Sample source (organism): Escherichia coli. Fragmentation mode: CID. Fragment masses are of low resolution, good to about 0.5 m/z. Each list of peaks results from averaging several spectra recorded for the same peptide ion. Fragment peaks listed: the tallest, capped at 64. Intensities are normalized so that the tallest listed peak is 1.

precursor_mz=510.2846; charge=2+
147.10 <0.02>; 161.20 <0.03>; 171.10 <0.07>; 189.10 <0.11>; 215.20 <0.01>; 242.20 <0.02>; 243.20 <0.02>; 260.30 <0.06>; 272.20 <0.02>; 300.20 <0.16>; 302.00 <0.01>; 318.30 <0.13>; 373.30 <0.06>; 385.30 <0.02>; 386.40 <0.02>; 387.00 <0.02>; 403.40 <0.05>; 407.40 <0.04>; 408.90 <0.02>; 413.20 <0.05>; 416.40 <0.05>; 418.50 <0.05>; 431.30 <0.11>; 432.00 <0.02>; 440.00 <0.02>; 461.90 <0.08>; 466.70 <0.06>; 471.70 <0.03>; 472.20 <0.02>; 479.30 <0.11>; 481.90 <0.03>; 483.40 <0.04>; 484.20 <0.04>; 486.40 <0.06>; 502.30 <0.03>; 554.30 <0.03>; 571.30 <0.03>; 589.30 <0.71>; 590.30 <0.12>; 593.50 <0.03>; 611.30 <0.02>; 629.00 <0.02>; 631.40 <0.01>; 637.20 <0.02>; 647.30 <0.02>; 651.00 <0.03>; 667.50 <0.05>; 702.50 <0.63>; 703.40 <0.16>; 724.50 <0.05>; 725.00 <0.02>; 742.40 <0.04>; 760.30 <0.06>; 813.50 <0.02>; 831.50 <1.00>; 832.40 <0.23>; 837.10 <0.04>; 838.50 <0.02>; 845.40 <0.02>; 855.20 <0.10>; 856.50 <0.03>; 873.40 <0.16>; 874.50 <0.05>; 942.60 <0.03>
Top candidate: STEISELIK
Certainty: 99%
Modified residues: none
Elemental formula: C44H78N10O17
Intensity explained: 76%
Protein match: ATP synthase subunit alpha (atpA, P0ABB0)
Position in protein: 5-13
Order taken from the database: S1-T2
Explained peaks:
147.10 y1
161.20 a2
171.10 b2-H2O
189.10 b2
242.20 y2-H2O
260.30 y2
300.20 b3-H2O
318.30 b3
373.30 y3
413.20 b4-H2O
416.40 y7 2+
431.30 b4
502.30 y4
571.30 y5-H2O
589.30 y5
590.30 y5 isotope
647.30 b6
702.50 y6
703.40 y6 isotope
742.40 b7-H2O
760.30 b7
813.50 y7-H2O
831.50 y7
832.40 y7 isotope
873.40 b8
874.50 b8 isotope